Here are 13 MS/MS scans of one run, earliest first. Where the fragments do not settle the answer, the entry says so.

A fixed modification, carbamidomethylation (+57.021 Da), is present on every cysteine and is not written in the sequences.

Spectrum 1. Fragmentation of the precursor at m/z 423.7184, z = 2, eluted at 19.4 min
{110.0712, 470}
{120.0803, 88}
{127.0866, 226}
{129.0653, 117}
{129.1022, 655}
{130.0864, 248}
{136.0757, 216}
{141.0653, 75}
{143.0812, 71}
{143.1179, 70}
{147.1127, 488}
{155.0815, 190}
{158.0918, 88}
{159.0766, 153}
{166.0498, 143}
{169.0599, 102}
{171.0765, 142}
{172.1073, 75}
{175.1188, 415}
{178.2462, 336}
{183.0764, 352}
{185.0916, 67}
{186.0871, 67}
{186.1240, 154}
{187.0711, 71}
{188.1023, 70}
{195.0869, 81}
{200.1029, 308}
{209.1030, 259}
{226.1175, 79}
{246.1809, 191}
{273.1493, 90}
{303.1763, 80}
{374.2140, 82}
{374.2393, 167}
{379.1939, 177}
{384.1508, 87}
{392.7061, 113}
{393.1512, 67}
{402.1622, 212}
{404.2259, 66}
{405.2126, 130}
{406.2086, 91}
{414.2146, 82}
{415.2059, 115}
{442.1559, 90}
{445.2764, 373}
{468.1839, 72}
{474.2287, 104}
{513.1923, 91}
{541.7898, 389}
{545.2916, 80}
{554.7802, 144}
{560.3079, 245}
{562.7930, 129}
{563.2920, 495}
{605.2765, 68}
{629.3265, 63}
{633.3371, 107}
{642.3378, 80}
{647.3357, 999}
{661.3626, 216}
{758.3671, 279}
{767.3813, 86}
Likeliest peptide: AQSDAGAVK - 0.99
Labelled peaks: 129.1022 (y1-H2O) | 130.0864 (y1-NH3) | 147.1127 (y1) | 172.1073 (a2) | 183.0764 (b2-NH3) | 200.1029 (b2) | 246.1809 (y2) | 374.2393 (y4) | 379.1939 (y8-H2O 2+) | 384.1508 (b4-H2O) | 402.1622 (b4) | 415.2059 (p-NH3 2+) | 445.2764 (y5) | 513.1923 (b6-NH3) | 560.3079 (y6) | 629.3265 (y7-H2O) | 647.3357 (y7) | 758.3671 (y8-NH3)

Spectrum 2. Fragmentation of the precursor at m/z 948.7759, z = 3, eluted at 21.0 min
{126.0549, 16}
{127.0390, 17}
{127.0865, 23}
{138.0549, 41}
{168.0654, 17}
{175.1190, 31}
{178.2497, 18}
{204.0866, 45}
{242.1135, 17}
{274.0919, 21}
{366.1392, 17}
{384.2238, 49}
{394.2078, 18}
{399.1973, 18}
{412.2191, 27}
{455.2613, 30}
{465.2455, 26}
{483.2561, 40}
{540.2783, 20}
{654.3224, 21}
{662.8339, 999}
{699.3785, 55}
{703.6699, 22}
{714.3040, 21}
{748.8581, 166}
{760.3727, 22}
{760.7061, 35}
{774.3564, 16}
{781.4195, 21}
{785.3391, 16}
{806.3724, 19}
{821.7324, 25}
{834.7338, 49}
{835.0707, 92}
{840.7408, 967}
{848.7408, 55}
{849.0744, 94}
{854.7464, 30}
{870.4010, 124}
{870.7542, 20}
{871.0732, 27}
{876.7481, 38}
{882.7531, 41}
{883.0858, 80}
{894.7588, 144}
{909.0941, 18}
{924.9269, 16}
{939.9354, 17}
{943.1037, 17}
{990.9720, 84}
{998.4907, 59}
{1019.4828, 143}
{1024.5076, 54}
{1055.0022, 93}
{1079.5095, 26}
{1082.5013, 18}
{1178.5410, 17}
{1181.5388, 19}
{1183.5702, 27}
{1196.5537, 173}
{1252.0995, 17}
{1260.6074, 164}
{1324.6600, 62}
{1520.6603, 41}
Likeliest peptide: no peptide assigned

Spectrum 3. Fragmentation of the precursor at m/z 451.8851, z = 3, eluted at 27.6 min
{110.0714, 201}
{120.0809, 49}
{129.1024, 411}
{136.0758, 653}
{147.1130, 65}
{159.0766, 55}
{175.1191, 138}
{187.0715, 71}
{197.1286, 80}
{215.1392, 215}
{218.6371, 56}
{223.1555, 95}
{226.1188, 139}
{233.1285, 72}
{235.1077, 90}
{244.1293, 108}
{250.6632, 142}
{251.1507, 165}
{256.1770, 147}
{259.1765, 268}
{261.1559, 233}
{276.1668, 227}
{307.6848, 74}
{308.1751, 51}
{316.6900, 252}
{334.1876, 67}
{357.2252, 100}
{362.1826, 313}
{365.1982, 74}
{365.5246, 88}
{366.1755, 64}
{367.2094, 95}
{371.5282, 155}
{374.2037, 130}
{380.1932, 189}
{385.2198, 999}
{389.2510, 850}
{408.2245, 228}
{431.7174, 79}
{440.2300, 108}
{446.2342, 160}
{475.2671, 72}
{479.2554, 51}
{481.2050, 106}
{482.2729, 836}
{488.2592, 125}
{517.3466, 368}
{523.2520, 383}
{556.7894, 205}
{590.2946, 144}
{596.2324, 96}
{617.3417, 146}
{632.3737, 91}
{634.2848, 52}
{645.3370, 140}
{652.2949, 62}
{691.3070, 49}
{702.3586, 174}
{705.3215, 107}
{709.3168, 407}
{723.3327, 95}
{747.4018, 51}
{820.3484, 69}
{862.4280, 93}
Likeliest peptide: unidentified

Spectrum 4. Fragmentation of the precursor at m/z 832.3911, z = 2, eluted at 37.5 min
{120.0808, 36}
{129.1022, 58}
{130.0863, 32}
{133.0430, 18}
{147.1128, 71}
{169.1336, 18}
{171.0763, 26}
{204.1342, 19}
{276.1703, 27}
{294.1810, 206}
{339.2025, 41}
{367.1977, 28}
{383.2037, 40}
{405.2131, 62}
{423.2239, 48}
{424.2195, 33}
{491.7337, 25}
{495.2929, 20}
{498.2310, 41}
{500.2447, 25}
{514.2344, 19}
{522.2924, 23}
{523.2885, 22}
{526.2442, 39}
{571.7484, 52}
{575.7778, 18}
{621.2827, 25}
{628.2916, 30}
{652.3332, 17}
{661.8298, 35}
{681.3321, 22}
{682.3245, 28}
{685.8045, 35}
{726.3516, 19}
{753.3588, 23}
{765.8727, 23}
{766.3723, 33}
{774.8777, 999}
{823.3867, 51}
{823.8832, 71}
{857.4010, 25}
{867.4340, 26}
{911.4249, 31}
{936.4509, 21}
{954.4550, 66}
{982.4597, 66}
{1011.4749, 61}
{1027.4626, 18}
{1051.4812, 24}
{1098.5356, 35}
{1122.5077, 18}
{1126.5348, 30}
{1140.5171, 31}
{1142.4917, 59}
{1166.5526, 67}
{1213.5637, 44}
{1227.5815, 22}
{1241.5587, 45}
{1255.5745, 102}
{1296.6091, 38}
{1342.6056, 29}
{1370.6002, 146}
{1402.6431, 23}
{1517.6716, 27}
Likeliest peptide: DPERPGTSAACVEFK - 0.99
Labelled peaks: 120.0808 (imm(F)) | 129.1022 (y1-H2O) | 130.0863 (y1-NH3) | 133.0430 (imm(C(cam))) | 147.1128 (y1) | 276.1703 (y2-H2O) | 294.1810 (y2) | 383.2037 (int(PER)) | 405.2131 (y3-H2O) | 423.2239 (y3) | 491.7337 (b10 2+) | 498.2310 (b4) | 522.2924 (y4) | 526.2442 (y10-H2O 2+) | 571.7484 (b11 2+) | 621.2827 (b12 2+) | 661.8298 (y12 2+) | 682.3245 (y5) | 685.8045 (b13 2+) | 726.3516 (y13 2+) | 753.3588 (b7) | 765.8727 (y14-H2O 2+) | 766.3723 (y14-H2O 2+ iso1) | 774.8777 (y14 2+) | 823.3867 (p-H2O 2+) | 823.8832 (p-NH3 2+) | 911.4249 (b9) | 982.4597 (b10) | 1051.4812 (y10-H2O) | 1142.4917 (b11) | 1166.5526 (y11) | 1213.5637 (a12) | 1241.5587 (b12) | 1342.6056 (a13) | 1370.6002 (b13) | 1517.6716 (b14)

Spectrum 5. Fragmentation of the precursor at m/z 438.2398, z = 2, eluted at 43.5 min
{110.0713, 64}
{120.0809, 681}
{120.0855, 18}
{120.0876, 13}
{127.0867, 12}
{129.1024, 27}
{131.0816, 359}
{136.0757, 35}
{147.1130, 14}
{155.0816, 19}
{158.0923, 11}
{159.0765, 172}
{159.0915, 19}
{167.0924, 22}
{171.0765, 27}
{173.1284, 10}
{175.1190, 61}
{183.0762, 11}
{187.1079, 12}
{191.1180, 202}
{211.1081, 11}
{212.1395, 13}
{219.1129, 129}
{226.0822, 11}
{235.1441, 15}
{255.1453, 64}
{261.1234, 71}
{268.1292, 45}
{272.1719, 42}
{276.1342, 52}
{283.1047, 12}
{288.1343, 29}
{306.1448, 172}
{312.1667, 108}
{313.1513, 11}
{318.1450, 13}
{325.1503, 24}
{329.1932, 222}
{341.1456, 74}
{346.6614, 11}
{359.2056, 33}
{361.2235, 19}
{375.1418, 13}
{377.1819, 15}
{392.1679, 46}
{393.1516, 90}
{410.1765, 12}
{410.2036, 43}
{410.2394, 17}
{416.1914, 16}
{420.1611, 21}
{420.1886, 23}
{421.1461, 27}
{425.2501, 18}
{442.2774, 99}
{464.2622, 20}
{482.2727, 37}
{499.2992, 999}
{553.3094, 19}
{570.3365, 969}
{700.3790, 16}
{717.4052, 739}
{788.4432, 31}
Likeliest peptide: SAFAGLGPR - 0.99
Labelled peaks: 120.0809 (imm(F)) | 127.0867 (int(GP-CO)) | 131.0816 (a2) | 155.0816 (int(GP)) | 158.0923 (y1-NH3) | 159.0765 (b2) | 175.1190 (y1) | 191.1180 (int(AF-CO)) | 219.1129 (int(AF)) | 255.1453 (y2-NH3) | 272.1719 (y2) | 276.1342 (int(FAG)) | 288.1343 (b3-H2O) | 306.1448 (b3) | 312.1667 (y3-NH3) | 329.1932 (y3) | 359.2056 (y7 2+) | 377.1819 (b4) | 416.1914 (b5-H2O) | 425.2501 (y4-NH3) | 442.2774 (y4) | 482.2727 (y5-NH3) | 499.2992 (y5) | 553.3094 (y6-NH3) | 570.3365 (y6) | 700.3790 (y7-NH3) | 717.4052 (y7) | 788.4432 (y8)

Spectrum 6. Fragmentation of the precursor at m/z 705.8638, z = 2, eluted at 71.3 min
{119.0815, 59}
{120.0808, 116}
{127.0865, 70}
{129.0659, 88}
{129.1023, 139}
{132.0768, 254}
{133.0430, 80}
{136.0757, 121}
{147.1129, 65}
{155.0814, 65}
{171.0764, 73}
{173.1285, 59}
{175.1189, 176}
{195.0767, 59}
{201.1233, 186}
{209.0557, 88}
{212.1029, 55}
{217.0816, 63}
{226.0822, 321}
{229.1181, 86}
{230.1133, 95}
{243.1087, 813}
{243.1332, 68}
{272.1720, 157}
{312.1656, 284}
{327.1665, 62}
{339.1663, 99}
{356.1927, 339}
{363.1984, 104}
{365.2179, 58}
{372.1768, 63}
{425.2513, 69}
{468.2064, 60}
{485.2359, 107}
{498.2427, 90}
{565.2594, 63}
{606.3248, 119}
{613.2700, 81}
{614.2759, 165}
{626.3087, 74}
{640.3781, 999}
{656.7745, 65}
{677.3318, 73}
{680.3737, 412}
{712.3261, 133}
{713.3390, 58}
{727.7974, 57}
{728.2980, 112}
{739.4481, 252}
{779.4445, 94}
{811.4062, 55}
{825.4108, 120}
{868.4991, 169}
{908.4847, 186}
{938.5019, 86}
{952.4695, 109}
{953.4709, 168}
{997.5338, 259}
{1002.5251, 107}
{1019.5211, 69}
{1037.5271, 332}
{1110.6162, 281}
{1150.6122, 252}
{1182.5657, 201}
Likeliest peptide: QNIYCSLFLPR - 0.40
Labelled peaks: 120.0808 (imm(F)) | 133.0430 (imm(C(cam))) | 136.0757 (imm(Y)) | 175.1189 (y1) | 226.0822 (b2-NH3) | 243.1087 (b2) | 272.1720 (y2) | 339.1663 (b3-NH3) | 356.1927 (b3) | 1037.5271 (y8-H2O) | 1150.6122 (y9-H2O)

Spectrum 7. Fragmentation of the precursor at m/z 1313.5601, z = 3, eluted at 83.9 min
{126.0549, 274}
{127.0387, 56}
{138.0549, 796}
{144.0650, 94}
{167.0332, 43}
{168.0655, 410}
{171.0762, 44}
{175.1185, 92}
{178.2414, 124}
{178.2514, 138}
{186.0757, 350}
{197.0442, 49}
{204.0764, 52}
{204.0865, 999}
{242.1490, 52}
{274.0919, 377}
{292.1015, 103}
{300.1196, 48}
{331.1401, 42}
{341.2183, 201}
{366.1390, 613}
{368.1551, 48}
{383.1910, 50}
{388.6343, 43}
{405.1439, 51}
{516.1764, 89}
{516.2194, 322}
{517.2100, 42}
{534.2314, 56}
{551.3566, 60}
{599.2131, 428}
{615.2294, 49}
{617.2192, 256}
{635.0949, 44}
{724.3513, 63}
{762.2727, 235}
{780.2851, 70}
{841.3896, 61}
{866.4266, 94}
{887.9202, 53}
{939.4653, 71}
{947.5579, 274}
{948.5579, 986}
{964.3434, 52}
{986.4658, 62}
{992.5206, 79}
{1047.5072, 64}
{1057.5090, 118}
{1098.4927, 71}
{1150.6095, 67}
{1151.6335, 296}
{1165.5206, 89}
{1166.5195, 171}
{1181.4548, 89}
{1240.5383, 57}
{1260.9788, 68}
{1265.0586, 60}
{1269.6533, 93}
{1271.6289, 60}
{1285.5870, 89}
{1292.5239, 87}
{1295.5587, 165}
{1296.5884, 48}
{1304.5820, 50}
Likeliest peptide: no peptide assigned

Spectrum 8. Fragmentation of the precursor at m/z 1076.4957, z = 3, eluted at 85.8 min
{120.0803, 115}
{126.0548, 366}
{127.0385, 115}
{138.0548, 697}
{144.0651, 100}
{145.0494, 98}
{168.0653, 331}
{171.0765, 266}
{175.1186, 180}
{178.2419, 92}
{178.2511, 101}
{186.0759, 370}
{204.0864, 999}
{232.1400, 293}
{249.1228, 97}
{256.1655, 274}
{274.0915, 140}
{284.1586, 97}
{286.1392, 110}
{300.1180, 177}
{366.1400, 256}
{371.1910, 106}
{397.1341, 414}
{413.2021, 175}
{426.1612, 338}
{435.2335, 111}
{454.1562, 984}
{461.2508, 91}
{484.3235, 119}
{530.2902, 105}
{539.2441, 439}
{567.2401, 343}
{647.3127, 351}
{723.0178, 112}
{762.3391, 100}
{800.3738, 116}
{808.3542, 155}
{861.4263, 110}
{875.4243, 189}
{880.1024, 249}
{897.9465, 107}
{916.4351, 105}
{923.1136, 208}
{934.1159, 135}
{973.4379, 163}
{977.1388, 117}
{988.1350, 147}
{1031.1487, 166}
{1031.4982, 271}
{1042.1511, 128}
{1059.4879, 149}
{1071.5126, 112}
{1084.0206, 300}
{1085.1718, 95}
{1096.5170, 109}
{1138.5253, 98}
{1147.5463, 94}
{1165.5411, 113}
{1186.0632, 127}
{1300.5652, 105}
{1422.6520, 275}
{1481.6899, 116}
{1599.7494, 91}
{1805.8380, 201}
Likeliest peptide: not identified

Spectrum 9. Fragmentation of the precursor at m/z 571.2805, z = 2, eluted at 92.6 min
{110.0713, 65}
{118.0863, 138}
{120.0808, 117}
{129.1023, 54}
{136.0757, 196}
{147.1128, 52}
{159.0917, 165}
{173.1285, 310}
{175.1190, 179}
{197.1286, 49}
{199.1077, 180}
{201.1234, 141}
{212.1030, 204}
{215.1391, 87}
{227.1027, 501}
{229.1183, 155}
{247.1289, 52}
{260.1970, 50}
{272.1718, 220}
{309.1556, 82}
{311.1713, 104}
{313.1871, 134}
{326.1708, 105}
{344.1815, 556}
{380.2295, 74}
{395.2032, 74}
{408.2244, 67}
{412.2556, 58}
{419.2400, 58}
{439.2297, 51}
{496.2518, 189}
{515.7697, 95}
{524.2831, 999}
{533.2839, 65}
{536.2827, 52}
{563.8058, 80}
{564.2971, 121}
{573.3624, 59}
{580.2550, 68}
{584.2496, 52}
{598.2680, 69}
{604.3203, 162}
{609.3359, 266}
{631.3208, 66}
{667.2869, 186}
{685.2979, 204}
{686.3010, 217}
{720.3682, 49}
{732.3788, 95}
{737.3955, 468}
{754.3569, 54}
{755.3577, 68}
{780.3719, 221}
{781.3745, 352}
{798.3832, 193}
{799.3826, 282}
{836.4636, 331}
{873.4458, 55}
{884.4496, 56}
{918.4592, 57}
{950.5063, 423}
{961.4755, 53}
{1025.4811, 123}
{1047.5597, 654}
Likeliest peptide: SLMDHTIPEV - 0.95
Labelled peaks: 110.0713 (imm(H)) | 118.0863 (y1) | 173.1285 (a2) | 201.1234 (b2) | 229.1183 (y2-H2O) | 247.1289 (y2) | 326.1708 (y3-H2O) | 344.1815 (y3) | 584.2496 (b5) | 667.2869 (b6-H2O) | 685.2979 (b6) | 780.3719 (b7-H2O) | 798.3832 (b7)

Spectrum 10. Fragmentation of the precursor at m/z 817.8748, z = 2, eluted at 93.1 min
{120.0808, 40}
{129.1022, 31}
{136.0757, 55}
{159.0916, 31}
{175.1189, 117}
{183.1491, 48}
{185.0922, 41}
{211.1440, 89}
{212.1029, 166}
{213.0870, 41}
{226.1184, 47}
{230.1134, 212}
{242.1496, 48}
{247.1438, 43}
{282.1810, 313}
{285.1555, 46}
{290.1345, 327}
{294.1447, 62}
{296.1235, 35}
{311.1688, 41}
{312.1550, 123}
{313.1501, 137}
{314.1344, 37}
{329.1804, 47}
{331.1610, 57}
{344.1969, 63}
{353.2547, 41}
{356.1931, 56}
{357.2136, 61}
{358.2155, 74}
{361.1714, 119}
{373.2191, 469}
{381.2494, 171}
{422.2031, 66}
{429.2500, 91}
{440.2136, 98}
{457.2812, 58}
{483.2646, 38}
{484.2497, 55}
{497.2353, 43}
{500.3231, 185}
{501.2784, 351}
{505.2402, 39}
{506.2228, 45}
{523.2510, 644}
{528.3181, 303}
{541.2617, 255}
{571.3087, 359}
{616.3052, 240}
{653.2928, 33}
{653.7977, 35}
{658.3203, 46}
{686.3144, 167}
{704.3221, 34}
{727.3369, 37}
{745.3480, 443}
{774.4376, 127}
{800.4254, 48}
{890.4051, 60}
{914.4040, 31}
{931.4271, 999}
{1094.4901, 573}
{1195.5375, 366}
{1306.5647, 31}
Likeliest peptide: [Gln->pyro-Glu]-QVTQTYWEDQPTR - 0.99
Labelled peaks: 136.0757 (imm(Y)) | 159.0916 (imm(W)) | 175.1189 (y1) | 212.1029 (int(TQ-H2O)) | 226.1184 (int(QP)) | 230.1134 (int(TQ)) | 294.1447 (b3-H2O) | 311.1688 (int(VTQ-H2O)) | 312.1550 (b3) | 313.1501 (int(TQT-H2O)) | 329.1804 (int(VTQ)) | 331.1610 (int(TQT)) | 356.1931 (y3-NH3) | 373.2191 (y3) | 422.2031 (b4-H2O) | 440.2136 (b4) | 483.2646 (y4-H2O) | 484.2497 (y4-NH3) | 501.2784 (y4) | 523.2510 (b5-H2O) | 541.2617 (b5) | 616.3052 (y5) | 653.2928 (y10-H2O 2+) | 653.7977 (y10-H2O 2+ iso1) | 686.3144 (b6-H2O) | 704.3221 (b6) | 727.3369 (y6-H2O) | 745.3480 (y6) | 890.4051 (b7) | 914.4040 (y7-NH3) | 931.4271 (y7) | 1094.4901 (y8) | 1195.5375 (y9) | 1306.5647 (y10-NH3)

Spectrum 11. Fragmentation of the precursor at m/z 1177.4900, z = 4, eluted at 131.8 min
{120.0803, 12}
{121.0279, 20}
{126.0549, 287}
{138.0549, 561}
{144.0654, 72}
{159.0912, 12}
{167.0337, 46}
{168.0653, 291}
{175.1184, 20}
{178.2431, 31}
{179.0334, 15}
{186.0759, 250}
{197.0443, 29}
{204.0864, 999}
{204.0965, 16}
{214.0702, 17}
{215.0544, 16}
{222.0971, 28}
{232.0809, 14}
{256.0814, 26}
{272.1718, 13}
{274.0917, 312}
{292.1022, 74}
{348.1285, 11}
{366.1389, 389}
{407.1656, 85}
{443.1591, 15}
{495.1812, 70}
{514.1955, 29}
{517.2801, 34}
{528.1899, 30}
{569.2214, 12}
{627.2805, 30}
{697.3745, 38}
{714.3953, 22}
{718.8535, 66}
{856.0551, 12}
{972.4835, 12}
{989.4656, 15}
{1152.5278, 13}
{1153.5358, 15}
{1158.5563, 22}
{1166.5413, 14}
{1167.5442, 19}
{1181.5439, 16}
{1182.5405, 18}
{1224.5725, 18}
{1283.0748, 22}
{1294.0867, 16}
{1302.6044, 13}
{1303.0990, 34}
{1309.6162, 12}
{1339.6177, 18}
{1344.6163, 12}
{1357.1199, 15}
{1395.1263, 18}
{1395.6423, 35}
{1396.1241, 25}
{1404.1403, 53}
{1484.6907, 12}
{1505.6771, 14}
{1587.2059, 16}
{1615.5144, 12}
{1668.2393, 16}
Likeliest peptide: none found

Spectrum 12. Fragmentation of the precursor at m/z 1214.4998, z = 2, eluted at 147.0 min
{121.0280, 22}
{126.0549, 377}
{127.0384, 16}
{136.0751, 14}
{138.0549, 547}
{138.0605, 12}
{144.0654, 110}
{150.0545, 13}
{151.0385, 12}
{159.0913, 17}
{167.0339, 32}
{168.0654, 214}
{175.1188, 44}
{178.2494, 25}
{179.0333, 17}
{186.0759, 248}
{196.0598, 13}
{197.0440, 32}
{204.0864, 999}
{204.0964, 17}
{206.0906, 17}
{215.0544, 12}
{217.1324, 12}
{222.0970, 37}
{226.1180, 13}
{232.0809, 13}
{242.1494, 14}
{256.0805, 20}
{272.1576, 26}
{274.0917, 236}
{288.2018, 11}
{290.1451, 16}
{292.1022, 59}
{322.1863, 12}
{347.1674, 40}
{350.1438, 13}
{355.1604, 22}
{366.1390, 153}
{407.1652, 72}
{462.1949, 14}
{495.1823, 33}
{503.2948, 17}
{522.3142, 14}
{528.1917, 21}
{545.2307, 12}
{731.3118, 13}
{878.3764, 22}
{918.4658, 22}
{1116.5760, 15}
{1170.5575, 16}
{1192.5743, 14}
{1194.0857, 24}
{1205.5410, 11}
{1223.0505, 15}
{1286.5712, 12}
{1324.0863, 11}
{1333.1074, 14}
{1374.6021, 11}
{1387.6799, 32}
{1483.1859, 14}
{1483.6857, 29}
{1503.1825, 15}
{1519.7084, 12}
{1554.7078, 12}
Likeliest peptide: no peptide assigned

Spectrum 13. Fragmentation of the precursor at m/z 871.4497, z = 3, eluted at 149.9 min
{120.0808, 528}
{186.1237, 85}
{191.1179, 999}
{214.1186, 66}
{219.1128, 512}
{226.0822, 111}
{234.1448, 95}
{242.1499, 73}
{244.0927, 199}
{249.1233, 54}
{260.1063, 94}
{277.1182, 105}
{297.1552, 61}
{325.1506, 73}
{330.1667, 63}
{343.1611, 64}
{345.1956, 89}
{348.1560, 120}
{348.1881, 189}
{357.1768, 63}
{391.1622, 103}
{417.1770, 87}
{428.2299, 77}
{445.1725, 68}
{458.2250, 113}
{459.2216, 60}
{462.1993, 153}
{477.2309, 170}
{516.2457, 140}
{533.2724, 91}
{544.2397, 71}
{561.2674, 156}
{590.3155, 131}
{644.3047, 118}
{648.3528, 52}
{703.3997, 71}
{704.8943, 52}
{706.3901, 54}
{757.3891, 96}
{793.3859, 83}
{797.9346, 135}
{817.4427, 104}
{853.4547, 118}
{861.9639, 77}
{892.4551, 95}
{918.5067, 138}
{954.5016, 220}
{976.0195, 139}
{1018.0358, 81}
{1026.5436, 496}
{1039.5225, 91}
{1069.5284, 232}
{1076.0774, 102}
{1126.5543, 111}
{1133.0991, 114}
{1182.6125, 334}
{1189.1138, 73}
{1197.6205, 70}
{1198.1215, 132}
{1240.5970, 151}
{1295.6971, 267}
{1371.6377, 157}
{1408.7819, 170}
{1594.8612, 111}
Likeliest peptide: AFENVTDLQWLILDHNLLENSK - 0.99
Labelled peaks: 120.0808 (imm(F)) | 186.1237 (int(NV-CO)) | 191.1179 (a2) | 214.1186 (int(NV)) | 219.1128 (b2) | 226.0822 (int(EN-H2O)) | 234.1448 (y2) | 242.1499 (int(LQ)) | 244.0927 (int(EN)) | 249.1233 (int(FE-CO)) | 277.1182 (int(FE)) | 325.1506 (int(ENV-H2O)) | 330.1667 (int(TDL)) | 343.1611 (int(ENV)) | 348.1560 (b3) | 348.1881 (y3) | 357.1768 (int(DLQ)) | 391.1622 (int(FEN)) | 428.2299 (int(LQW)) | 445.1725 (b4-NH3) | 458.2250 (int(TDLQ)) | 459.2216 (y4-H2O) | 462.1993 (b4) | 477.2309 (y4) | 533.2724 (a5) | 544.2397 (b5-NH3) | 561.2674 (b5) | 590.3155 (y5) | 644.3047 (b6-H2O) | 648.3528 (y11 2+) | 703.3997 (y6) | 704.8943 (y12 2+) | 797.9346 (y13 2+) | 817.4427 (y7) | 853.4547 (y14-NH3 2+) | 861.9639 (y14 2+) | 918.5067 (y15 2+) | 954.5016 (y8) | 976.0195 (y16 2+) | 1018.0358 (y17-NH3 2+) | 1026.5436 (y17 2+) | 1069.5284 (y9) | 1076.0774 (y18 2+) | 1182.6125 (y10) | 1189.1138 (y20-NH3 2+) | 1197.6205 (y20 2+) | 1198.1215 (y20 2+ iso1) | 1295.6971 (y11) | 1408.7819 (y12) | 1594.8612 (y13)

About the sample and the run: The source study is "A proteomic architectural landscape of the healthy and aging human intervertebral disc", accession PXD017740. Species sampled: Homo sapiens. Sample details: material: intervertebral disc; extract: 4M guanidine hydrochloride extract, tryptic peptides; fraction: high pH reversed-phase fraction 2. Cleaved with trypsin. Fragment spectra were generated by HCD and measured on Orbitrap Fusion Lumos.